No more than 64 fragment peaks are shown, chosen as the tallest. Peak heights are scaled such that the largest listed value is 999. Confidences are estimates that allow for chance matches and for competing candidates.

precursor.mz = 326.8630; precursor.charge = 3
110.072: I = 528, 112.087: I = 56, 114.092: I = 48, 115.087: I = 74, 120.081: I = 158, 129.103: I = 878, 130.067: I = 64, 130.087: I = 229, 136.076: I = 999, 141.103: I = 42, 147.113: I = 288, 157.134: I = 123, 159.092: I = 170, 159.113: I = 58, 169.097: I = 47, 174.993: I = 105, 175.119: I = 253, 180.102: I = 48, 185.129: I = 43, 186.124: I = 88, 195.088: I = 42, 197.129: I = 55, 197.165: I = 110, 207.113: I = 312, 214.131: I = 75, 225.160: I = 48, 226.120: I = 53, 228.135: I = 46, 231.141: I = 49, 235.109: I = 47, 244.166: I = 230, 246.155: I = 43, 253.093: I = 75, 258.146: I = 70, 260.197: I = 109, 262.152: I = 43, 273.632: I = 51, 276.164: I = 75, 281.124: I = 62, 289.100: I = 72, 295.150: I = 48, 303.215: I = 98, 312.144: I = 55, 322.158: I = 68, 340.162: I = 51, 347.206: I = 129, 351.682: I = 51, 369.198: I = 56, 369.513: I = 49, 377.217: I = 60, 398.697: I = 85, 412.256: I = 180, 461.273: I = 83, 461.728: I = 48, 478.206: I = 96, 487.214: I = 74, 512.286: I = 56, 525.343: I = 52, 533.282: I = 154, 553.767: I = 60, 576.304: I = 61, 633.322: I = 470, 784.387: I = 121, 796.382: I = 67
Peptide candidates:
1) KLPQHDLK [0.98]
Mods: none | Formula: C44H75N13O12 | Precursor mass error: +1.4 ppm | Intensity explained: 27% | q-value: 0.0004 | From protein: DnaJ-17 (101744278, H6VTQ7) | Protein's organism: Bombyx mori | Order not fixed by the main ion series: K1-L2, P3-Q4, H5-D6
Peaks accounted for:
  110.072 imm(H)
  129.103 y1-18
  130.087 y1-17
  147.113 y1
  225.160 b2-17
  260.197 y2
  351.682 b6-17^2
  369.198 y6^2
  512.286 y4

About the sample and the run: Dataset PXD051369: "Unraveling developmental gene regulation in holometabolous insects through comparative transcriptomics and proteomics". The sample material stems from Bombyx mori. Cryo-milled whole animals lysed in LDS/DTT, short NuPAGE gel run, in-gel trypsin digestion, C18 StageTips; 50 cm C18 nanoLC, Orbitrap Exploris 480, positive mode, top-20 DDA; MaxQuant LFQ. Recorded for this sample: material: whole animal; time: pupa, day 3 post-pupation; stage: pupa. The peptides result from digestion with trypsin. Run on Orbitrap Exploris 480, fragmented with HCD.